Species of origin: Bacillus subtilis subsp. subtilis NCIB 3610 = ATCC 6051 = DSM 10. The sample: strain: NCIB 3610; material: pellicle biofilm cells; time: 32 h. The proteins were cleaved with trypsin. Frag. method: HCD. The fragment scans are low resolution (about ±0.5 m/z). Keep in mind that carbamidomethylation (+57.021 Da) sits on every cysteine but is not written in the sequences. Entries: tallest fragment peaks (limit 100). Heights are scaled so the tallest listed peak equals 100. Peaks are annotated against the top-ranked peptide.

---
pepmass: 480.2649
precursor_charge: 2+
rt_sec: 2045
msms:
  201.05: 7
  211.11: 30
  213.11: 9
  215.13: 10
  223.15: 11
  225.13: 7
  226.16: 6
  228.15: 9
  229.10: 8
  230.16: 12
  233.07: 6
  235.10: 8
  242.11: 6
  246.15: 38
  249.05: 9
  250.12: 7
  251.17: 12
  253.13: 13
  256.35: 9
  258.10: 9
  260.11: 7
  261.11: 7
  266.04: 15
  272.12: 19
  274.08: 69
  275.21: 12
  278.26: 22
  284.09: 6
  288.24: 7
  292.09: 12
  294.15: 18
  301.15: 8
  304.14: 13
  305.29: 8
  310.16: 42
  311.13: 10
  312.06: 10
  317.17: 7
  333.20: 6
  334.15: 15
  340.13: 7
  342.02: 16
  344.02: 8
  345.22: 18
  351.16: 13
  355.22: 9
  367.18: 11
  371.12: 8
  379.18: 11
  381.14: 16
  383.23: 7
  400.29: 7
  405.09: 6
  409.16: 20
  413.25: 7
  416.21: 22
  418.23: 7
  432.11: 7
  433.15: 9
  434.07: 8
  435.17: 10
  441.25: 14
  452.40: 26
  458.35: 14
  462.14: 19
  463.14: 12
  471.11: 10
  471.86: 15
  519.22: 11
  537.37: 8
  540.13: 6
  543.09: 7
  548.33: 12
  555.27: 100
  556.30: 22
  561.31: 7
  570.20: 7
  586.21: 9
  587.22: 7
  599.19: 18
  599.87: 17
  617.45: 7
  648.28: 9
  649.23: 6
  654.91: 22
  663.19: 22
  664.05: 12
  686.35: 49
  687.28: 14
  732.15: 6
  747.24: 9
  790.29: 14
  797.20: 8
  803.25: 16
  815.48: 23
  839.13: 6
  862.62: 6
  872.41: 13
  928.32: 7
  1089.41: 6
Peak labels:
- 555.27: y5
- 274.08: b3
- 686.35: y6
- 246.15: y2
- 815.48: y7
- 278.26: y5++
- 556.30: y5 M+1
- 345.22: y3
- 441.25: y4-NH3
- 687.28: y6 M+1
- 458.35: y4
- 872.41: y8
- 471.11: prec-H2O++
- 228.15: y2-H2O
- 537.37: y5-H2O
- 405.09: b4
Top hit: SGEMPLVVK
Chance of being right: 0.99
Modified residues: none; Molecular formula: C42H74N10O13S; Calculated monoisotopic mass: 958.5158 Da; Precursor error: -0.5 ppm; Share of listed intensity explained: 31%; Cleavages seen: 7 of 8; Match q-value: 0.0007; Species: Bacillus subtilis; Neutral mass: 958.515 Da